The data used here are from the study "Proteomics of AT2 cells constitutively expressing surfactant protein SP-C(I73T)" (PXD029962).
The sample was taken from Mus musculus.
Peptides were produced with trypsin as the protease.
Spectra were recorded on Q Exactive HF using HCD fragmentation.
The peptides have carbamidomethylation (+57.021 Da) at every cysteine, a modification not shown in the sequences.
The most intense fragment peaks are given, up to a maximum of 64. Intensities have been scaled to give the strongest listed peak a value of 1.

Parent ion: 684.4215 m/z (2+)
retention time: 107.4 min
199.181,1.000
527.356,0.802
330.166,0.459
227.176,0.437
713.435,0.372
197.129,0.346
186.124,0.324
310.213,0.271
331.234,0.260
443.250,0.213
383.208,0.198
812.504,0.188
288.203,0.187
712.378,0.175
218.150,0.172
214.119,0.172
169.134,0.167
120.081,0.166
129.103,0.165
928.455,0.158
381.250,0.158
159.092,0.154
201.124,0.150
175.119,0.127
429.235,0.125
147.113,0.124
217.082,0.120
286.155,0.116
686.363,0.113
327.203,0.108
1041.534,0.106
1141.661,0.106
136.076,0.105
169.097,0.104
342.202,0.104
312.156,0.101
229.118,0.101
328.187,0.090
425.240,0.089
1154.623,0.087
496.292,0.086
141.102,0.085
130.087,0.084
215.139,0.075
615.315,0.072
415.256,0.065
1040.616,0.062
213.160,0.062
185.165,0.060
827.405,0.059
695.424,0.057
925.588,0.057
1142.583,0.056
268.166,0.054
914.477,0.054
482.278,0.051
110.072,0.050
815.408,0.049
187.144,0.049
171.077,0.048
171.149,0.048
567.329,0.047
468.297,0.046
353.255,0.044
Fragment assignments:
129.103 → y(1)-H2O
130.087 → y(1)-NH3
147.113 → y(1)
159.092 → W immonium
169.134 → PV-CO internal
185.165 → IV-CO internal
187.144 → LT-CO internal
197.129 → PV internal
199.181 → a(2)
201.124 → y(2)-NH3
213.160 → IV internal
215.139 → LT internal
217.082 → TD internal
218.150 → y(2)
227.176 → b(2)
229.118 → DI internal
286.155 → VW internal
310.213 → b(3)-H2O
312.156 → LTD-H2O internal
328.187 → DIV internal
330.166 → LTD internal
331.234 → y(3)
381.250 → PVIA internal
383.208 → VWP internal
415.256 → a(4)
425.240 → b(4)-H2O
429.235 → TDIV internal
443.250 → b(4)
482.278 → VWPV internal
496.292 → IVWP internal
527.356 → y(5)
713.435 → y(6)
812.504 → y(7)
925.588 → y(8)
1040.616 → y(9)
1141.661 → y(10)
Hits:
  ILTDIVWPVIAK (prob. 0.99)
Modifications: none | Formula: C67H110N14O16 | Mass error: +4.4 ppm | Matched intensity: 72% | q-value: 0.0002 | Source protein: Bifunctional coenzyme A synthase (Coasy, Q9DBL7) | Species: Mus musculus | Measured neutral mass: 1366.828 Da